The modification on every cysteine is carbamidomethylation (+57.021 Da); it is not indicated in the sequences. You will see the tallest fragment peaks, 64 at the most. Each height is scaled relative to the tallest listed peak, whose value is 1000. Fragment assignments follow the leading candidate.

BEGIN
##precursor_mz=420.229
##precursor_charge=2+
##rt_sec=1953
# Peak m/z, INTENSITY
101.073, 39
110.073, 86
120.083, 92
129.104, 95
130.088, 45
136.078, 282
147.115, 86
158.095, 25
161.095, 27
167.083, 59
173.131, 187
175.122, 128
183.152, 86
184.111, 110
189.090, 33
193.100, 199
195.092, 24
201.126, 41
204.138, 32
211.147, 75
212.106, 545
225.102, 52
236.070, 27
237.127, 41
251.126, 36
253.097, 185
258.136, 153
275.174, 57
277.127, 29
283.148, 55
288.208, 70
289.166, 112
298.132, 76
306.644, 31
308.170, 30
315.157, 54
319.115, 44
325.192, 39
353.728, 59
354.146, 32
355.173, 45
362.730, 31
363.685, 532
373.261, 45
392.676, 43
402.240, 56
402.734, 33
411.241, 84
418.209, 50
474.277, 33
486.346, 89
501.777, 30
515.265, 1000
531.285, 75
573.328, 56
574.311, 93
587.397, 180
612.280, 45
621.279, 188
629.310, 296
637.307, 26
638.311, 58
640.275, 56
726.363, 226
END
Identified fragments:
* 515.265 = y5
* 212.106 = int PN
* 363.685 = y7^2+
* 629.310 = y6
* 726.363 = y7
* 258.136 = y5^2+
* 175.122 = y1
* 289.166 = y3
* 184.111 = int PN-28
* 183.152 = a2
* 211.147 = b2
* 315.157 = y6^2+
* 418.209 = y4
* 355.173 = y7-17^2+
* 612.280 = y6-17
* 325.192 = b3
* 306.644 = y6-17^2+
* 158.095 = y1-17
Peptide call: IPNPEGGR, near certain, 99%
PTMs: none; Intensity explained: 52%; Bond coverage: 6 of 7; From protein: Chaperone protein DnaK (dnaK, A0A1D2KP24); Taxon: Brochothrix thermosphacta; Stretches of unproven order: none

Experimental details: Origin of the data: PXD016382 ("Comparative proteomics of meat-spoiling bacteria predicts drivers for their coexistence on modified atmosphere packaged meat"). Enzyme used for proteolysis: trypsin. Setup: Q Exactive HF-X, HCD.